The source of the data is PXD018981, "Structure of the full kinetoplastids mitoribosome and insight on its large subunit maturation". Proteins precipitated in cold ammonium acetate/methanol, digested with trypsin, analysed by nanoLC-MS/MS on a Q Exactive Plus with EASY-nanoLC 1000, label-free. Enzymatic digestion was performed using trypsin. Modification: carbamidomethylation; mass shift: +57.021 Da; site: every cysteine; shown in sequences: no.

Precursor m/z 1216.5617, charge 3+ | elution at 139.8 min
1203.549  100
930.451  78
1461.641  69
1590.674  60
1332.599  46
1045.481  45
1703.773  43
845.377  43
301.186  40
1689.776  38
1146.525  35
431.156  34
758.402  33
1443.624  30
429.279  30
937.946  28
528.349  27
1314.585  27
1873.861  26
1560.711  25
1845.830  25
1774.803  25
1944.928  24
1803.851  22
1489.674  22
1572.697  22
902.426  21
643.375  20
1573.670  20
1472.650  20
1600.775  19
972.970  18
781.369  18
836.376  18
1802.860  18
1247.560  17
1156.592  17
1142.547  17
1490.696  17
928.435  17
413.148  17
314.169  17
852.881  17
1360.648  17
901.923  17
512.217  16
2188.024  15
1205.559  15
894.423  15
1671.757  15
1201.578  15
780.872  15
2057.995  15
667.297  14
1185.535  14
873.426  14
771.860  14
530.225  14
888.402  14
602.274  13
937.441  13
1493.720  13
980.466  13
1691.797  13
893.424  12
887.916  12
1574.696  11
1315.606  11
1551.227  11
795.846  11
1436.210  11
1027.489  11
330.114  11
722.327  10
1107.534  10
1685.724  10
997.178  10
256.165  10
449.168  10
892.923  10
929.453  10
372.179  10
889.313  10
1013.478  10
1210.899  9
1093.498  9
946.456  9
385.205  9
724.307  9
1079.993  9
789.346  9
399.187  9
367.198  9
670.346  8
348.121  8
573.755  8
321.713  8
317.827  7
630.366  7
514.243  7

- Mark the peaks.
  301.186 y3; 429.279 y4; 528.349 y5; 643.375 y6; 758.402 y7; 873.426 y8; 930.451 y9; 1045.481 y10; 1146.525 y11; 1203.549 y12; 602.274 y12²⁺; 1332.599 y13; 1461.641 y14; 1590.674 y15; 795.846 y15²⁺; 1703.773 y16; 1774.803 y17; 887.916 y17²⁺; 1845.830 y18; 1079.993 y21²⁺; 348.121 b3; 449.168 b4; 1247.560 b11; 1360.648 b12; 1489.674 b13; 1560.711 b14; 780.872 b14²⁺; 1689.776 b15; 845.377 b15²⁺; 1802.860 b16; 901.923 b16²⁺; 1873.861 b17; 937.441 b17²⁺; 1944.928 b18; 972.970 b18²⁺; 2057.995 b19; 256.165 y5-NH3²⁺; 1027.489 y10-H2O; 514.243 y10-H2O²⁺; 1185.535 y12-H2O; 1314.585 y13-H2O; 1443.624 y14-H2O; 722.327 y14-H2O²⁺; 1572.697 y15-H2O; 1573.670 y15-NH3; 1685.724 y16-H2O; 330.114 b3-H2O; 431.156 b4-H2O; 530.225 b5-H2O; 889.313 b8-H2O; 1472.650 b13-NH3; 771.860 b14-H2O²⁺; 1671.757 b15-H2O; 836.376 b15-H2O²⁺; 892.923 b16-H2O²⁺; 893.424 b16-NH3²⁺; 928.435 b17-H2O²⁺; 1210.899 prec-NH3³⁺; 314.169 EIA internal; 372.179 LEE internal; 385.205 AELA internal; 781.369 b14²⁺ iso1; 902.426 b16²⁺ iso1; 937.946 b17²⁺ iso1; 1803.851 b16 iso1

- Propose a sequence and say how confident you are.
  ESMTVDDEIARLEAELAALEEEGTDGDDDVKGPK, 99%

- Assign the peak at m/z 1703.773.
  m/z 1703.773, ion y16, the last 16 residues (LEEEGTDGDDDVKGPK), charge 1+.